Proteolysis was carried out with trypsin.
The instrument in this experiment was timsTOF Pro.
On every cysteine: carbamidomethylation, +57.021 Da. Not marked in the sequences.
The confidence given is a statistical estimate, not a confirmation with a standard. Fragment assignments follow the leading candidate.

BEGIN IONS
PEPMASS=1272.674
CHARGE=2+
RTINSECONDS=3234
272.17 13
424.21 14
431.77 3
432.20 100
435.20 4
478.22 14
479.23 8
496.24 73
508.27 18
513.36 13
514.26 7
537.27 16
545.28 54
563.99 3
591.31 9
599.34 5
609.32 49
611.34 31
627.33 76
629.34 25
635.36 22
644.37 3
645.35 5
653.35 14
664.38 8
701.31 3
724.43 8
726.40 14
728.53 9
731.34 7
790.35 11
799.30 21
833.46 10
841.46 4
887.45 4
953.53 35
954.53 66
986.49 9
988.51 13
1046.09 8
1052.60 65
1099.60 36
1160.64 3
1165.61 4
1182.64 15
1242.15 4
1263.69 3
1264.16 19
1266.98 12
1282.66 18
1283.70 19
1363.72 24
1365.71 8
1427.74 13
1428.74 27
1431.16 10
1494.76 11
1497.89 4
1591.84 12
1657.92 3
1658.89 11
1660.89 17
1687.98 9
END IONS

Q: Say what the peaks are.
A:
m/z 272.17: y(2)
m/z 432.20: y(3)
m/z 545.28: y(4)
m/z 887.45: y(7)
m/z 986.49: y(8)
m/z 1099.60: y(9)
m/z 1363.72: y(11)
m/z 1591.84: y(13)
m/z 514.26: b(5)
m/z 627.33: b(6)
m/z 726.40: b(7)
m/z 953.53: b(9)
m/z 1052.60: b(10)
m/z 1282.66: b(12)
m/z 1657.92: b(15)
m/z 496.24: b(5)-H2O
m/z 609.32: b(6)-H2O
m/z 1427.74: b(13)-H2O
m/z 1428.74: b(13)-NH3
m/z 599.34: a(6)
m/z 1263.69: prec-H2O++
m/z 1264.16: prec-NH3++

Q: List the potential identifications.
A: (pyro)-QTVTTLVNLVETYLVQDVLCPR (almost certain, 99%)